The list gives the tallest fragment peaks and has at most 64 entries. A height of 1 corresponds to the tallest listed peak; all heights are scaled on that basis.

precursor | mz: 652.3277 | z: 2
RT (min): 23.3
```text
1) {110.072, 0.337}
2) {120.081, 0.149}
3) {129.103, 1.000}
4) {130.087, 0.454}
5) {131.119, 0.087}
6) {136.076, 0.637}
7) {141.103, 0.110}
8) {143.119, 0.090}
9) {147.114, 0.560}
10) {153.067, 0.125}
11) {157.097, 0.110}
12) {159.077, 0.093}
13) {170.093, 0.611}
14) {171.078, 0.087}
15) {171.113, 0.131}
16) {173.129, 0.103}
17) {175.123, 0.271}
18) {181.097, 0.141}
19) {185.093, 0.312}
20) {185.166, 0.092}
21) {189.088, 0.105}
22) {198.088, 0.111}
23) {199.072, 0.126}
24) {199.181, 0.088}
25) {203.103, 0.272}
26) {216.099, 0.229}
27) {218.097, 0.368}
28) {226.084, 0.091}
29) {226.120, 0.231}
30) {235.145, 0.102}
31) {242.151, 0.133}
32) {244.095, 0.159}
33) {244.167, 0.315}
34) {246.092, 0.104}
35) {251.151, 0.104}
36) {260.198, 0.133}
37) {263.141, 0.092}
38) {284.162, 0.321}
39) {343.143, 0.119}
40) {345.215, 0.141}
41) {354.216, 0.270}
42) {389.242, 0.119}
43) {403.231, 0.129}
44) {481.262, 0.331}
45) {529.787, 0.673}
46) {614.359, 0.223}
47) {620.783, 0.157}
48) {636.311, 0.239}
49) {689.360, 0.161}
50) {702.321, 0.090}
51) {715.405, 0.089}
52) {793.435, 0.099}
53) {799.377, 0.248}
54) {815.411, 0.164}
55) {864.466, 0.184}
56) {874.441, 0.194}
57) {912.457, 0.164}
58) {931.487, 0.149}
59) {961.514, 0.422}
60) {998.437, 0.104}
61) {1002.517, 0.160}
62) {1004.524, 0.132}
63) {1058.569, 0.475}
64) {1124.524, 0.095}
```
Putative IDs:
1. NMPPANQQYIK | high, 99%
Mods: none
Formula: C57H90N16O17S
Precursor error: +1.4 ppm
Explained intensity: 42%
Order taken from the database: N1-M2, A5-Y9
Assignments:
129.103 y1-18
529.787 y9^2+
136.076 immonium Y
147.114 y1
1058.569 y9
130.087 y1-17
961.514 y8
218.097 a2
481.262 y8^2+
636.311 int PPANQQ
864.466 y7
260.198 y2
343.143 b3
246.092 b2
702.321 int PANQQY

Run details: The enzyme used for digestion was trypsin. Fragmented by HCD.